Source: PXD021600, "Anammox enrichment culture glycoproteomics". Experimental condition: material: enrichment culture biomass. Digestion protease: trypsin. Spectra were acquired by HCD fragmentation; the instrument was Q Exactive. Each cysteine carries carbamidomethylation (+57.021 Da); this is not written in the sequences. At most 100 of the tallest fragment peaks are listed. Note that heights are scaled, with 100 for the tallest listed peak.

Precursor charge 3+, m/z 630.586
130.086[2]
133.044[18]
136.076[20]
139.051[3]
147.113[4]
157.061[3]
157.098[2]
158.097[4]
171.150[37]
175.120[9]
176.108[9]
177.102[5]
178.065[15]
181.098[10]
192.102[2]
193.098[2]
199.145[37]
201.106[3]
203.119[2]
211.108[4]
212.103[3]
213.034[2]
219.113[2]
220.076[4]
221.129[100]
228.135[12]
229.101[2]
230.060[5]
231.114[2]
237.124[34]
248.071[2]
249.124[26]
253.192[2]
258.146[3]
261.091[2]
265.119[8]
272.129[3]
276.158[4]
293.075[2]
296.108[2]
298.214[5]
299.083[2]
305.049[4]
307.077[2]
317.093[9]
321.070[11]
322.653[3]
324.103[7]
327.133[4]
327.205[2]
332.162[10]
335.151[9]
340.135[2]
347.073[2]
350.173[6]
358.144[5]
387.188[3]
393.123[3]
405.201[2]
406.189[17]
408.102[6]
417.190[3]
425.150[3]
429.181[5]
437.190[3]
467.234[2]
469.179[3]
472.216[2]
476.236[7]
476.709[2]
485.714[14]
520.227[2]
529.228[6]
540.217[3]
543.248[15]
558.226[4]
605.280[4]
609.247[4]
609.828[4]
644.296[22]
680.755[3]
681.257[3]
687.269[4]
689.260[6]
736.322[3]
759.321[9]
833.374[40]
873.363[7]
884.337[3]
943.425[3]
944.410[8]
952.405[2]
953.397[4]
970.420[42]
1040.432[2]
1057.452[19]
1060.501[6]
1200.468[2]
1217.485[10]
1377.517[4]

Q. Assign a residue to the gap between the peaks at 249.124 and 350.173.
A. The gap is 101.049, which matches threonine (T), residue mass 101.048.

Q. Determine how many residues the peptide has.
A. 15 amino acid residues.

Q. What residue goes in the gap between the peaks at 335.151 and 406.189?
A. Here the gap is 71.038, a match for alanine (A) with its residue mass of 71.037.

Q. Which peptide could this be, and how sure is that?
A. {"TFTYCCSPNDTHACR": "secure"}

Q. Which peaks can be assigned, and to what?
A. 175.120 y1, 335.151 y2, 406.189 y3, 543.248 y4, 272.129 y4++, 644.296 y5, 322.653 y5++, 759.321 y6, 873.363 y7, 437.190 y7++, 970.420 y8, 485.714 y8++, 1057.452 y9, 529.228 y9++, 1217.485 y10, 609.247 y10++, 1377.517 y11, 689.260 y11++, 249.124 b2, 350.173 b3, 952.405 y8-H2O, 953.397 y8-NH3, 476.709 y8-H2O++, 1040.432 y9-NH3, 520.227 y9-H2O++, 1200.468 y10-NH3, 231.114 b2-H2O, 332.162 b3-H2O, 221.129 a2, 212.103 internal-PN, 220.076 internal-CS-CO, 230.060 internal-CS-H2O, 237.124 internal-TY-CO, 248.071 internal-CS, 265.119 internal-TY, 293.075 internal-CC-CO, 296.108 internal-YC-CO, 321.070 internal-CC, 324.103 internal-YC, 327.133 internal-PND, 408.102 internal-CCS, 425.150 internal-TYC, 133.044 immonium C(cam), 136.076 immonium Y
Further peaks fit a co-eluting peptide: VVVQPMEAEEK (2+), giving 147.113 y1, 199.145 b2, 276.158 y2, 298.214 b3, 405.201 y3, 476.236 y4, 605.280 y5, 736.322 y6, 833.374 y7, 1060.501 y9